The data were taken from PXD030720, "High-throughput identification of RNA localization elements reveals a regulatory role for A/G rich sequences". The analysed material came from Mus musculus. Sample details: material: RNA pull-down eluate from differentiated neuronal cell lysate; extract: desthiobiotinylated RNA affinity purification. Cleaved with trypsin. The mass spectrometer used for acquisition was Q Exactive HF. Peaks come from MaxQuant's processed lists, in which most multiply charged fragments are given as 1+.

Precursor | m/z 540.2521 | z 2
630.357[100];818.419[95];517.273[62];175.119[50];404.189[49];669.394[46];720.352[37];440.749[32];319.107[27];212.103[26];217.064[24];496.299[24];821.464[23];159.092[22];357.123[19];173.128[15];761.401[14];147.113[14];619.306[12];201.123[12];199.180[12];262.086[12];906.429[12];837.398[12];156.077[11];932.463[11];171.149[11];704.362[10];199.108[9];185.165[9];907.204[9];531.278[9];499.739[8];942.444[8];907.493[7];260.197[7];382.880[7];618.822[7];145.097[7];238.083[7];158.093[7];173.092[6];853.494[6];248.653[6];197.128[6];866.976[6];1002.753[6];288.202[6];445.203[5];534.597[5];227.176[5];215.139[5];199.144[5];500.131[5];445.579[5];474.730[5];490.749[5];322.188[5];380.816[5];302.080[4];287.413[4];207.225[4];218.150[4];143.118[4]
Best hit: M[Oxidation]NGMLLNDR
Estimated confidence: high, 99%
PTMs: oxidation on M1 | Molecular formula: C42H74N14O15S2 | Monoisotopic mass: 1078.4900 Da | Explained intensity: 44% | Order taken from the database: N7-D8
Peak identities:
158.093: y1-NH3
175.119: y1
199.180: int. LL-CO
227.176: int. LL
262.086: b2
302.080: b3-NH3
319.107: b3
404.189: y3
517.273: y4
630.357: y5
761.401: y6
818.419: y7
932.463: y8